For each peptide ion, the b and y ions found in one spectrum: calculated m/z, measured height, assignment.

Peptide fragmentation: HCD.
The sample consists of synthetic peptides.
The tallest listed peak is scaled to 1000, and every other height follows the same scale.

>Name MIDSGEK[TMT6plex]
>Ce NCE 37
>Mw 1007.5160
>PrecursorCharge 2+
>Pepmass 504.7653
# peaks
[245.132,170] = b2
[360.159,90] = b3
[376.276,420] = y1
[505.318,410] = y2
[562.340,400] = y3
[649.372,510] = y4
[764.399,1000] = y5
[877.483,50] = y6

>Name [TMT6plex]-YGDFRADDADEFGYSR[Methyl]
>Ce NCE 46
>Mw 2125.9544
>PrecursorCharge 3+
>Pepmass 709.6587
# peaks
[189.135,590] = y1
[276.167,100] = y2
[393.234,210] = b1
[434.729,50] = b5(2+)
[439.230,30] = y3
[444.198,20] = y7(2+)
[450.255,170] = b2
[496.251,140] = y4
[527.761,70] = b7(2+)
[565.282,1000] = b3
[585.275,110] = b8(2+)
[620.793,20] = b9(2+)
[643.320,120] = y5
[678.307,150] = b10(2+)
[712.350,90] = b4
[742.828,40] = b11(2+)
[772.362,140] = y6
[781.847,20] = y13(2+)
[887.389,40] = y7
[958.427,70] = y8
[1073.453,30] = y9
[1188.480,20] = y10
[1259.517,40] = y11

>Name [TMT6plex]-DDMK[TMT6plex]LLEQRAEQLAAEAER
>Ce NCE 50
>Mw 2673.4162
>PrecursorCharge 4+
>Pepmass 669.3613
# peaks
[175.119,1000] = y1
[304.162,60] = y2
[345.197,310] = b1
[375.199,340] = y3
[460.224,640] = b2
[474.765,390] = b4(2+)
[504.241,60] = y4
[529.969,30] = b9(3+)
[531.307,270] = b5(2+)
[575.278,130] = y5
[587.849,200] = b6(2+)
[591.265,100] = b3
[596.662,80] = b11(3+)
[639.349,80] = b12(3+)
[646.315,260] = y6
[652.370,190] = b7(2+)
[677.043,30] = b13(3+)
[686.352,60] = y12(2+)
[716.400,50] = b8(2+)
[759.400,100] = y7
[887.458,110] = y8
[958.519,50] = b12(2+)
[1016.501,40] = y9
[1087.538,100] = y10

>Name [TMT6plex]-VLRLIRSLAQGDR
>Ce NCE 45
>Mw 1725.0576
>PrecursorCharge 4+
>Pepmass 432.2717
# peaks
[175.119,1000] = y1
[290.146,70] = y2
[299.716,340] = b3(2+)
[327.569,120] = b6(3+)
[329.239,470] = b1
[347.167,360] = y3
[356.258,130] = b4(2+)
[394.275,40] = b8(3+)
[412.800,130] = b5(2+)
[442.323,240] = b2
[475.226,230] = y4
[479.647,30] = b11(3+)
[490.850,60] = b6(2+)
[508.286,50] = y9(2+)
[546.263,280] = y5
[564.828,50] = y10(2+)
[626.427,50] = b9(2+)
[659.347,50] = y6
[746.379,120] = y7
[824.592,30] = b5

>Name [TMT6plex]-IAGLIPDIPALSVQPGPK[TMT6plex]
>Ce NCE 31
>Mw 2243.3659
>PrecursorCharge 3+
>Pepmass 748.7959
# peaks
[237.168,30] = y2(2+)
[265.679,30] = y3(2+)
[314.205,140] = y4(2+)
[343.254,10] = b1
[376.276,30] = y1
[378.234,10] = y5(2+)
[473.328,130] = y2
[530.350,130] = y3
[584.397,100] = b4
[611.871,30] = y10(2+)
[627.403,1000] = y4
[697.481,570] = b5
[755.461,90] = y5
[854.530,40] = y6
[909.561,200] = b7
[941.562,50] = y7
[1022.645,430] = b8
[1190.735,30] = b10
[1222.736,20] = y10
[1303.819,10] = b11

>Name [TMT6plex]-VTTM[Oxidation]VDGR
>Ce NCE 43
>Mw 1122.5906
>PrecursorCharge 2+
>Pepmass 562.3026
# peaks
[175.119,110] = y1
[232.140,1000] = y2
[329.239,190] = b1
[347.167,20] = y3
[430.286,80] = b2
[446.236,20] = y4
[531.334,110] = b3
[678.369,20] = b4
[892.465,10] = b6

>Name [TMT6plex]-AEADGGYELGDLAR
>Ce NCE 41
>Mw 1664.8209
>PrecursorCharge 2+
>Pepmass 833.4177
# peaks
[175.119,940] = y1
[246.156,140] = y2
[301.207,320] = b1
[359.240,1000] = y3
[430.250,380] = b2
[474.267,50] = y4
[501.287,110] = b3
[531.289,70] = y5
[616.314,440] = b4
[644.373,210] = y6
[673.335,110] = b5
[730.357,500] = b6
[773.415,40] = y7
[893.420,250] = b7
[936.479,30] = y8
[993.500,30] = y9
[1022.463,290] = b8
[1050.521,480] = y10
[1135.547,20] = b9
[1165.548,50] = y11
[1192.568,20] = b10
[1236.585,70] = y12
[1307.595,110] = b11
[1365.628,30] = y13
[1491.716,40] = b13

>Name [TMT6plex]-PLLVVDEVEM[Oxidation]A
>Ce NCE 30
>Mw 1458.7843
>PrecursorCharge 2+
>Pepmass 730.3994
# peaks
[237.090,690] = y2
[366.133,190] = y3
[440.307,110] = b2
[465.201,20] = y4
[553.391,390] = b3
[652.460,730] = b4
[751.528,470] = b5
[866.555,460] = b6
[995.597,1000] = b7
[1094.666,410] = b8
[1223.708,340] = b9